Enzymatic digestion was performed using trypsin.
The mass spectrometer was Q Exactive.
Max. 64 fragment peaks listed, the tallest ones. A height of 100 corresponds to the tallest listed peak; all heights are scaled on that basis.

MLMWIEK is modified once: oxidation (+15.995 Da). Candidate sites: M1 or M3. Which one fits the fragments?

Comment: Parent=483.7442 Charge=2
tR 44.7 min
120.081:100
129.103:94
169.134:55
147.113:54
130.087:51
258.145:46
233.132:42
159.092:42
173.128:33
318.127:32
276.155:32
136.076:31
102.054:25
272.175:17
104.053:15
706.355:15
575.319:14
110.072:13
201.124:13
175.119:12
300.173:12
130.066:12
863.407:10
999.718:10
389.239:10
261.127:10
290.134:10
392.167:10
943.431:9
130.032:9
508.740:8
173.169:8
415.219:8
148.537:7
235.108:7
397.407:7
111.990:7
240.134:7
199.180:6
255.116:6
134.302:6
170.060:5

The fragment evidence, b2 at 261.127 and y5 at 706.355, agrees with M1 but not with M3. The modification resides on M1; written in full, M[Oxidation]LMWIEK.

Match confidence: 99%
Marked peaks: {"imm(E)": 102.054, "imm(M)": 104.053, "y1-H2O": 129.103, "y1-NH3": 130.087, "y1": 147.113, "imm(W)": 159.092, "a2": 233.132, "y2-H2O": 258.145, "b2": 261.127, "y2": 276.155, "y3": 389.239, "b3": 392.167, "y4": 575.319, "y5": 706.355}